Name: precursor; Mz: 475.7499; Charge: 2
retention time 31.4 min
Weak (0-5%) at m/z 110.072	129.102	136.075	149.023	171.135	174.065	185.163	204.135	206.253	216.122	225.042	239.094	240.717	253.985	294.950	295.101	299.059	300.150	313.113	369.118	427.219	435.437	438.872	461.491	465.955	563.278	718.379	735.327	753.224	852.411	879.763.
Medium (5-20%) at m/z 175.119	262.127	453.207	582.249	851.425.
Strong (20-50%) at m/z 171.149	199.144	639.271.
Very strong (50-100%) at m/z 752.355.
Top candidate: VVLGEYDR (firm, 99%)
Molecular formula: C42H67N11O14
Calculated monoisotopic mass: 949.4869 Da
Mass error: -1.7 ppm
Explained intensity: 82%
Backbone bonds with an ion: 6 of 7
Precursor neutral mass: 949.485 Da
Order not shown by the fragments: Y6-D7
Ions assigned:
- 136.08: imm Y
- 171.15: a(2)
- 175.12: y(1)
- 199.14: b(2)
- 453.21: y(3)
- 582.25: y(4)
- 639.27: y(5)
- 735.33: y(6)-NH3
- 752.36: y(6)
- 851.43: y(7)

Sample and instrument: Organism(s): Homo sapiens. The experiment used HCD for fragmentation.